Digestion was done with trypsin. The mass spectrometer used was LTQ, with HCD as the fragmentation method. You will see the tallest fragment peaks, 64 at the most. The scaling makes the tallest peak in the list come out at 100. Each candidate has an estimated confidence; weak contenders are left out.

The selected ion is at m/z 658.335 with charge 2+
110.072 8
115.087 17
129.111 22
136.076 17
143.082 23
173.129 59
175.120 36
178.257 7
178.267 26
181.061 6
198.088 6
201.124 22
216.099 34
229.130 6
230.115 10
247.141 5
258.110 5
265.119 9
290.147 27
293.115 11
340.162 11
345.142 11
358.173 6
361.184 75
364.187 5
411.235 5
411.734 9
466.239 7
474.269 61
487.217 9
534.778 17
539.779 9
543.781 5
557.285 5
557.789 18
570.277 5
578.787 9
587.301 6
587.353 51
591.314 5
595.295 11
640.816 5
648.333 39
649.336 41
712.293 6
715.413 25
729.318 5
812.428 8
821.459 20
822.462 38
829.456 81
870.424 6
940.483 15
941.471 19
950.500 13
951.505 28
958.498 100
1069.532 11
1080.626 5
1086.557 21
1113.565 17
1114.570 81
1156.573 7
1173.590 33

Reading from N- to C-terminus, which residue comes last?
R (arginine).

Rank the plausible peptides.
AASQENQLLADR [99%]

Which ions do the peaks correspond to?
115.087 = a2, 143.082 = b2, 175.120 = y1, 198.088 = int. SQ-H2O, 216.099 = int. SQ, 230.115 = b3, 258.110 = int. QE, 290.147 = y2, 340.162 = b4-H2O, 345.142 = int. SQE, 358.173 = b4, 361.184 = y3, 474.269 = y4, 487.217 = b5, 534.778 = y9-H2O 2+, 543.781 = y9 2+, 578.787 = y10-NH3 2+, 587.301 = y10 2+, 587.353 = y5, 649.336 = parent-H2O 2+, 712.293 = b7-NH3, 715.413 = y6, 729.318 = b7, 812.428 = y7-NH3, 829.456 = y7, 940.483 = y8-H2O, 941.471 = y8-NH3, 958.498 = y8, 1069.532 = y9-NH3, 1086.557 = y9, 1156.573 = y10-NH3, 1173.590 = y10

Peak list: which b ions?
b2, b3, b4, b5 and b7.

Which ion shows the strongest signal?
m/z 958.498 is labelled y8, which refers to the last 8 residues (ENQLLADR), charge 1+.

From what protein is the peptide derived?
Hypothetical conserved protein (RHE_CH00727, Q2KC94), residues 46 to 57.